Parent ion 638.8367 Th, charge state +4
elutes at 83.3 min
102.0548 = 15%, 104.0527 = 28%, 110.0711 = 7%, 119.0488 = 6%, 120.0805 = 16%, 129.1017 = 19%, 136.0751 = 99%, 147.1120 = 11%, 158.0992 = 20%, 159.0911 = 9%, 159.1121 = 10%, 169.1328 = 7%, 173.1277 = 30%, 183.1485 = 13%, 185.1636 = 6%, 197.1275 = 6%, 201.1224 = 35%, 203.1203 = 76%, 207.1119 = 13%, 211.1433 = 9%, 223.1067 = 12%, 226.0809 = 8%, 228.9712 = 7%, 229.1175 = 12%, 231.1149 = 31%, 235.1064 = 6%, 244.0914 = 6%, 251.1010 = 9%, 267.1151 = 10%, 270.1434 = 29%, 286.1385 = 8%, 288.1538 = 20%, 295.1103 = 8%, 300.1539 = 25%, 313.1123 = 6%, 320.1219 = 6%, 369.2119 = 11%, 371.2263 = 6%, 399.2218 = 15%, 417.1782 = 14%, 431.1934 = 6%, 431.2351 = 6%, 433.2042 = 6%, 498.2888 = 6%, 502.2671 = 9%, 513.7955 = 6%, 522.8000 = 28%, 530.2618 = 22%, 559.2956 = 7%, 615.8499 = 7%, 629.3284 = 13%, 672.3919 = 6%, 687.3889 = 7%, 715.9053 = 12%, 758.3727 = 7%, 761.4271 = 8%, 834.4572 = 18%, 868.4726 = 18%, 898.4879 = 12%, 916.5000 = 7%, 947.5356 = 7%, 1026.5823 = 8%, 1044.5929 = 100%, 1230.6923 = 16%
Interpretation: MVADLVENSYSISVPIFKQFHK [confident, 99%]
Formula: C118H182N28O33S; Monoisotopic mass: 2551.3145 Da; Precursor error: +1.3 ppm; Cleavages seen: 15 of 21; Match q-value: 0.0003; Taxon: Homo sapiens; Order not fixed by the main ion series: M1-V2, A3-D4, N8-Y10, S13-V14, F20-H21
Annotated peaks: 102.0548 imm E | 104.0527 imm M | 110.0711 imm H | 120.0805 imm F | 129.1017 y_1-H2O | 136.0751 imm Y | 147.1120 y_1 | 169.1328 internal-VP-CO | 173.1277 internal-SI-CO | 183.1485 internal-PI-CO | 197.1275 internal-VP | 201.1224 internal-SI | 203.1203 a_2 | 211.1433 internal-PI | 223.1067 internal-SY-CO | 226.0809 internal-EN-H2O | 229.1175 internal-DL | 231.1149 b_2 | 244.0914 internal-EN | 251.1010 internal-SY | 270.1434 internal-SIS-H2O | 286.1385 internal-VAD | 288.1538 internal-SIS | 300.1539 internal-ADL | 399.2218 internal-VADL | 417.1782 b_4 | 431.2351 y_3 | 502.2671 a_5 | 522.8000 y_8++ | 530.2618 b_5 | 559.2956 y_4 | 615.8499 y_10++ | 629.3284 b_6 | 672.3919 y_11++ | 687.3889 y_5 | 715.9053 y_12++ | 758.3727 b_7 | 761.4271 internal-PIFKQF | 834.4572 y_6 | 947.5356 y_7 | 1044.5929 y_8 | 1230.6923 y_10

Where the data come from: This sample is of Homo sapiens origin. The sample: strain: HEK293T; material: cells, streptavidin pull-down of biotinylated proteins; treatment: biotin; dose: 500 µM biotin; time: 3 h biotin labelling; medium: DMEM with 10% fetal bovine serum. Enzyme: trypsin. Fragment spectra were generated by HCD and measured on LTQ Orbitrap Velos.